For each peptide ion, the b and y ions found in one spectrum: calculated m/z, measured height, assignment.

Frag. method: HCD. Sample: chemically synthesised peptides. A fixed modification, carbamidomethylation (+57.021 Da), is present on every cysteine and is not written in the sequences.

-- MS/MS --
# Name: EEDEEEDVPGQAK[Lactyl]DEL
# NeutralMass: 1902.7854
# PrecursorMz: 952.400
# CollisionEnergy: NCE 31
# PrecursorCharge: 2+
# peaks
132.102|2 "y_1"
259.092|15 "b_2"
261.145|15 "y_2"
374.119|33 "b_3"
503.162|17 "b_4"
576.288|8 "y_4"
632.205|8 "b_5"
647.325|7 "y_5"
761.247|2 "b_6"
876.274|10 "b_7"
929.457|100 "y_8"
975.343|12 "b_8"
1028.526|1 "y_9"
1129.417|1 "b_10"
1328.512|1 "b_12"

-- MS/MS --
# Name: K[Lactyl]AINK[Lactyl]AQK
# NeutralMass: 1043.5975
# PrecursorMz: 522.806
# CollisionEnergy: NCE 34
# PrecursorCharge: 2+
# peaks
147.113|19 "y_1"
272.160|48 "b_2"
275.171|12 "y_2"
346.208|23 "y_3"
350.205|6 "b_5²⁺"
385.245|23 "b_3"
385.724|1 "b_6²⁺"
387.229|1 "y_6²⁺"
499.287|16 "b_4"
546.325|21 "y_4"
660.367|56 "y_5"
699.404|8 "b_5"
770.441|4 "b_6"
773.452|100 "y_6"
844.489|72 "y_7"
898.499|2 "b_7"

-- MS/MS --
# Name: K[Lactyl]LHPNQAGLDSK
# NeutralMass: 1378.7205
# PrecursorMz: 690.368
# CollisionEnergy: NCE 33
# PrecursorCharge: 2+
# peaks
147.113|17 "y_1"
234.145|67 "y_2"
314.207|13 "b_2"
349.172|15 "y_3"
395.714|3 "b_6²⁺"
451.266|77 "b_3"
459.743|3 "b_8²⁺"
462.256|4 "y_4"
465.238|8 "y_9²⁺"
519.277|12 "y_5"
533.767|36 "y_10²⁺"
573.799|3 "b_10²⁺"
590.309|13 "y_11²⁺"
590.314|13 "y_6"
718.373|7 "y_7"
790.421|8 "b_6"
832.416|13 "y_8"
861.458|12 "b_7"
918.479|13 "b_8"
929.469|100 "y_9"
1031.563|9 "b_9"
1066.528|20 "y_10"
1146.590|37 "b_10"
1233.622|6 "b_11"

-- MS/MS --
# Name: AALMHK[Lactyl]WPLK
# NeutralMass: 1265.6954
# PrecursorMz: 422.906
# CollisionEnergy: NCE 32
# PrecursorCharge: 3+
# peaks
143.081|40 "b_2"
147.113|100 "y_1"
256.166|8 "b_3"
260.197|49 "y_2"
357.250|35 "y_3"
372.226|6 "y_5²⁺"
440.756|82 "y_6²⁺"
455.734|2 "b_7²⁺"
506.276|27 "y_7²⁺"
524.265|24 "b_5"
543.329|10 "y_4"
562.818|34 "y_8²⁺"
598.336|46 "y_9²⁺"
724.381|7 "b_6"
743.445|25 "y_5"
880.504|18 "y_6"
1011.544|8 "y_7"

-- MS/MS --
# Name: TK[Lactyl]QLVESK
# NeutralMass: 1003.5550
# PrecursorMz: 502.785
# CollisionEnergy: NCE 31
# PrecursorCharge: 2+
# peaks
147.113|100 "y_1"
234.145|55 "y_2"
302.171|40 "b_2"
363.187|20 "y_3"
430.230|28 "b_3"
452.261|25 "y_7²⁺"
462.256|19 "y_4"
543.314|10 "b_4"
575.340|19 "y_5"
642.382|2 "b_5"
703.398|75 "y_6"
903.515|10 "y_7"

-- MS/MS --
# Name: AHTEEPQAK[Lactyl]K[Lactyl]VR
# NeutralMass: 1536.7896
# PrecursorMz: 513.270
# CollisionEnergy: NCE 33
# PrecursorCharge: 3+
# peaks
175.119|23 "y_1"
209.103|26 "b_2"
237.655|2 "y_3²⁺"
274.187|23 "y_2"
284.622|1 "b_5²⁺"
310.151|12 "b_3"
333.148|3 "b_6²⁺"
337.713|10 "y_4²⁺"
373.232|4 "y_5²⁺"
397.177|2 "b_7²⁺"
439.194|15 "b_4"
474.303|56 "y_3"
485.788|12 "y_7²⁺"
568.236|75 "b_5"
665.289|5 "b_6"
674.420|59 "y_4"
745.457|100 "y_5"
793.348|7 "b_7"
864.385|8 "b_8"
873.515|10 "y_6"
970.568|3 "y_7"
1064.501|3 "b_9"

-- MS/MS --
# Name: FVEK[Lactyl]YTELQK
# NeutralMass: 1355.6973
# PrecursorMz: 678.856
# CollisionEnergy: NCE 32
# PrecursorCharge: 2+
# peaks
147.113|100 "y_1"
247.144|58 "b_2"
275.171|9 "y_2"
370.187|6 "b_5²⁺"
388.255|17 "y_3"
485.232|6 "b_7²⁺"
517.298|26 "y_4"
555.787|3 "y_8²⁺"
618.346|59 "y_5"
739.366|6 "b_5"
781.409|64 "y_6"
969.456|3 "b_7"
981.525|28 "y_7"
1082.540|1 "b_8"
1110.568|60 "y_8"
1209.636|2 "y_9"